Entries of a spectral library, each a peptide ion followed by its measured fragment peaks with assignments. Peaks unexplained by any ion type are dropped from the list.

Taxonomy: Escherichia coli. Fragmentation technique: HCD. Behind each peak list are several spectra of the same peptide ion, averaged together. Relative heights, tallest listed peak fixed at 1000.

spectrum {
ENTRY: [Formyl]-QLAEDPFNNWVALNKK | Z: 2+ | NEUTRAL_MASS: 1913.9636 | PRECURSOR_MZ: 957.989
ProductMz  I(rel)     label
120.081    416        imm F
129.102    466        y1-H2O
130.087    124        y1-NH3
147.113    238        y1
171.113    135        VA internal
201.087    140        AE internal
213.087    135        DP internal
242.149    222        a2
270.145    1000       b2
275.207    153        y2
316.114    110        AED internal
341.181    594        b3
389.252    207        y3
502.335    141        y4
567.239    122        b5-H2O
573.372    365        y5
657.352    96         y11-NH3^2
664.300    150        b6-H2O
665.867    657        y11^2
672.441    104        y6
723.377    147        y12^2
858.524    103        y7
949.473    336        precursor-NH3^2
949.961    94         precursor-NH3^2+i
1330.730   479        y11
1445.746   163        y12
}
ID confidence: almost certain

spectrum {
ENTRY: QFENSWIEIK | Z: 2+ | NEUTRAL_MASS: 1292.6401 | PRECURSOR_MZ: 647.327
ProductMz  I(rel)     label
101.071    247        a1
102.055    604        imm E
120.081    1000       imm F
129.102    541        y1-H2O
130.086    601        y1-NH3
147.113    917        y1
159.092    513        imm W
248.139    311        a2
258.123    241        b2-H2O
259.106    222        b2-NH3
260.197    563        y2
371.229    414        y3-H2O
387.162    106        b3-H2O
388.159    189        NSW internal
389.242    188        y3
429.212    92         WIE internal
502.322    197        y4
588.239    104        b5-H2O
589.226    115        b5-NH3
638.323    91         precursor-H2O^2
774.316    93         b6-H2O
775.433    82         y6
1016.450   93         b8-H2O
}
ID confidence: almost certain

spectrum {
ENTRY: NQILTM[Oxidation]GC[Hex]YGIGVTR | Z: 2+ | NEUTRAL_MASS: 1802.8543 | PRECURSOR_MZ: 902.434
ProductMz  I(rel)     label
136.076    423        imm Y
158.093    56         y1-NH3
175.119    257        y1
226.082    385        b2-NH3
228.134    81         GIG internal
243.109    1000       b2
276.165    55         y2
339.167    89         b3-NH3
356.193    366        b3
432.257    151        y4
602.362    76         y6
765.424    105        y7
}
ID confidence: almost certain

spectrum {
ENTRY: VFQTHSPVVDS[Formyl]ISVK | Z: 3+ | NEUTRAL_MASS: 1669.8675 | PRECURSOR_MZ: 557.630
ProductMz  I(rel)     label
120.081    1000       imm F
129.102    479        y1-H2O
130.087    226        y1-NH3
147.113    314        y1
215.139    38         y4-NH3^2
219.149    332        a2
228.170    30         y2-H2O
246.181    71         y2
247.145    68         b2
326.144    33         THS internal
333.214    101        y3
367.168    43         QTH internal
454.205    32         QTHS internal
561.323    61         y5
676.351    132        y6
775.424    112        y7
896.458    52         b8
971.541    181        y9
1058.575   85         y10
}
ID confidence: highly likely
Runners-up: VFQTHSPVVDSIS[Formyl]VK (less likely)